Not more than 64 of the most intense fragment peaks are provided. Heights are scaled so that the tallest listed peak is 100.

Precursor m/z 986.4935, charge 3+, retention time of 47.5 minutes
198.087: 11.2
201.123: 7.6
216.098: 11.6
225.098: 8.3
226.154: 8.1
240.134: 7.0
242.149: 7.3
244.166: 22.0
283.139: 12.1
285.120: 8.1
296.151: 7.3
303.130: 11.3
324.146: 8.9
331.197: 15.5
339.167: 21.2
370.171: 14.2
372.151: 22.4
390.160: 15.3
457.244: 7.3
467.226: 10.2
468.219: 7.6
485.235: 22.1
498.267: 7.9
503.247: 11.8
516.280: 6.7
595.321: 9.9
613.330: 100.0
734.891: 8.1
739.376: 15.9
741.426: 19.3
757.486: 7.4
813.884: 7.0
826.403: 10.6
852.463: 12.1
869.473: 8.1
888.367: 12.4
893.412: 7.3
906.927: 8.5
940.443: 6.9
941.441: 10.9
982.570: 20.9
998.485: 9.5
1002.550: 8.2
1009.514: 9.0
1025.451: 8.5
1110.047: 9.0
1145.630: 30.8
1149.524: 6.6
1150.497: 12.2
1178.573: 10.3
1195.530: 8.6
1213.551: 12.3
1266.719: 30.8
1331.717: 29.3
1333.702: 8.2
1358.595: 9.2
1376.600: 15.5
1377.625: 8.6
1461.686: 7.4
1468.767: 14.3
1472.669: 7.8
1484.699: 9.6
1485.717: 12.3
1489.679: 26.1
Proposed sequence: SSQSLVHSN[Deamidated]GNTYLHWYLQKPGQSPK, tentative, 45%; alternatively SSQSLVHSNGN[Deamidated]TYLHWYLQKPGQSPK, tentative, 45%
The fragments leave the site open.
Observed mass: 2956.459 Da
Explained peaks, taking the likeliest candidate: int(SQ-H2O) 198.087, int(SL) 201.123, int(SQ) 216.098, int(HS) 225.098, y2-H2O 226.154, int(LQ) 242.149, y2 244.166, int(PGQ) 283.139, b3-H2O 285.120, int(HW-CO) 296.151, b3 303.130, int(HW) 324.146, y3 331.197, int(PGQS) 370.171, b4-H2O 372.151, b4 390.160, int(PGQSP) 467.226, b5-H2O 485.235, y5-H2O 498.267, b5 503.247, y5 516.280, y6-H2O 595.321, y6 613.330, y12++ 734.891, b7 739.376, y7 741.426, b15++ 813.884, b8 826.403, y8-NH3 852.463, y8 869.473, b16++ 906.927, b9 941.441, y9 982.570, y19++ 1110.047, y10 1145.630, y20++ 1178.573, b12-H2O 1195.530, b12 1213.551, y11 1331.717, b13-H2O 1358.595, b13 1376.600, y12 1468.767, b14-NH3 1472.669, b14 1489.679

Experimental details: Digestion protease: trypsin. Spectra from Q Exactive, fragmentation method HCD.